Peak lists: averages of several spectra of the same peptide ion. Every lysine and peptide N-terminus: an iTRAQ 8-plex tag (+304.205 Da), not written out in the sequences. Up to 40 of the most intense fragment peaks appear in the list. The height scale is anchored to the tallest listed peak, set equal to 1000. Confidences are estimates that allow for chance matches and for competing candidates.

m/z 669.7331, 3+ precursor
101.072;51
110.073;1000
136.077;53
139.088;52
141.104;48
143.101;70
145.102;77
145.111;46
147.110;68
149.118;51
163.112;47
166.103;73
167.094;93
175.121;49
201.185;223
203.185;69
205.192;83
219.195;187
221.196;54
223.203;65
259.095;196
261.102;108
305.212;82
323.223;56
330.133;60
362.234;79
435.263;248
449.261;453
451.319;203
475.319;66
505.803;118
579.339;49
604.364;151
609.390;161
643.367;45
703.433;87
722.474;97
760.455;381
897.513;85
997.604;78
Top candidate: GIEVGHIFQLGTK, confident
Intensity explained: 61%; Bonds covered: 11 of 12; Taxon: Escherichia coli; Stretches of unproven order: G11-T12
Ions assigned:
* 101.072 = immonium Q
* 110.073 = immonium H
* 305.212 = tag ion
* 362.234 = b1
* 449.261 = b6^2
* 451.319 = y1
* 475.319 = b2
* 505.803 = b7^2
* 579.339 = b8^2
* 604.364 = b3
* 609.390 = y3
* 643.367 = b9^2
* 703.433 = b4
* 722.474 = y4
* 760.455 = b5
* 897.513 = b6
* 997.604 = y6

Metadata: The origin of the sample is Escherichia coli. Fragmentation: HCD.